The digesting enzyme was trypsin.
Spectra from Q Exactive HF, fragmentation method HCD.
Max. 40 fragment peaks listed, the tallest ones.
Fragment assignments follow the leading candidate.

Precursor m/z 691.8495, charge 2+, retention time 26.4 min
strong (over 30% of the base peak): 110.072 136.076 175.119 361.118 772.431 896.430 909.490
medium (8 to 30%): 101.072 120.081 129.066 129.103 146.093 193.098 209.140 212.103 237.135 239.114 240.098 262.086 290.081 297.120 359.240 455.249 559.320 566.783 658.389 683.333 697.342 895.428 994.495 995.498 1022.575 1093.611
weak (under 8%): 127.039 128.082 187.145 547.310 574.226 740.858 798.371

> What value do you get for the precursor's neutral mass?
From (m/z − 1.00728) × 2 we get 1381.684 Da.

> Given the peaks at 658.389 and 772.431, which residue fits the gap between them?
A gap of 114.042 fits asparagine (N), residue mass 114.043.

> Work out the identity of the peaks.
immonium H (110.072), y1 (175.119), a2 (262.086), b2 (290.081), y3 (359.240), b3 (361.118), y8++ (455.249), y10++ (547.310), y5 (559.320), y6 (658.389), parent-NH3++ (683.333), y7 (772.431), y8 (909.490), y9 (1022.575), y10 (1093.611)

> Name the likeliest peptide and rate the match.
C[+57.0215]Q[+0.9840]AIHNVAEAIR
Confidence in the match: very strong